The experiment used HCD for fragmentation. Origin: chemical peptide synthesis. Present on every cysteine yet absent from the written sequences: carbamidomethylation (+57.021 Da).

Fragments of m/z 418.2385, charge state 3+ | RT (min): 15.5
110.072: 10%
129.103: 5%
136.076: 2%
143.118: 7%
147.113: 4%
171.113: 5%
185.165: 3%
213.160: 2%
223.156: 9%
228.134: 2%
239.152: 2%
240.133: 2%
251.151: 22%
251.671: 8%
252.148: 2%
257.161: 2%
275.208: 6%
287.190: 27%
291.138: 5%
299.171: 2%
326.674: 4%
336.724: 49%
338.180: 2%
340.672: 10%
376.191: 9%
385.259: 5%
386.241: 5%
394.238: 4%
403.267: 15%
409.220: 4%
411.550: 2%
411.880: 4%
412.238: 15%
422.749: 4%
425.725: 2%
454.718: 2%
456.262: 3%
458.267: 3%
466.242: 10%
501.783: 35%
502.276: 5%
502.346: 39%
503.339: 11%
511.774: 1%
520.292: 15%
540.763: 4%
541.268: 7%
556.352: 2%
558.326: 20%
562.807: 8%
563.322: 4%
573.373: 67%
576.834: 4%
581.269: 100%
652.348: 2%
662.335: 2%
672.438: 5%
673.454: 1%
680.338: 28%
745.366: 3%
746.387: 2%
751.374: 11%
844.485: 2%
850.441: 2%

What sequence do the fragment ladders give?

The precursor at m/z 418.2385 with charge 3+ has a neutral mass of 1251.694 Da.

y series, C-terminal residue first, counted from water plus a proton (19.018):
y1 147.113: +128.095 = K
y2 275.208: +128.095 = K
y3 403.267: +128.059 = Q
y5 573.373: +170.106 = possibly A + V, or G + L/I
y6 672.438: +99.065 = V
y8 844.485: +172.047 = possibly D + G
From the final y ion to the full peptide (MH+): 408.22 = a gap of unknown composition

Take a proton (1.007) as the start and read the b series from the N-terminus:
b2 251.151: +250.144 = possibly H + L/I
b3 338.180: +87.029 = S
b4 409.220: +71.040 = A
b5 466.242: +57.022 = G
b6 581.269: +115.027 = D
b7 680.338: +99.069 = V
b8 751.374: +71.036 = A
b9 850.441: +99.067 = V
Subtracting water and the last b ion from MH+: 384.25 = a gap of unknown composition

So far the sequence reads {250.144}SAGDVAVQKK, with masses in place of the unread parts.

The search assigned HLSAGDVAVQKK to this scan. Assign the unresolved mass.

- HL: calculated 250.143, observed 250.144
Calculated mass 1251.694 Da; observed 1251.694 Da.

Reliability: 0.99
Fragment matches: 110.072: Imm-H, 129.103: y1-H2O, 143.118: int(VA-CO), 147.113: y1, 171.113: int(VA), 223.156: a2, 228.134: int(VQ), 251.151: b2, 251.671: y4++, 257.161: int(QK), 275.208: y2, 287.190: y5++, 291.138: b6++, 299.171: int(AVQ), 336.724: y6++, 338.180: b3, 340.672: b7++, 376.191: b8++, 385.259: y3-H2O, 386.241: y3-NH3, 394.238: y7++, 403.267: y3, 409.220: b4, 412.238: parent-H2O+++, 422.749: y8++, 425.725: b9++, 458.267: y9++, 466.242: b5, 501.783: y10++, 556.352: y5-NH3, 558.326: y11++, 573.373: y5, 581.269: b6, 672.438: y6, 680.338: b7, 751.374: b8, 844.485: y8, 850.441: b9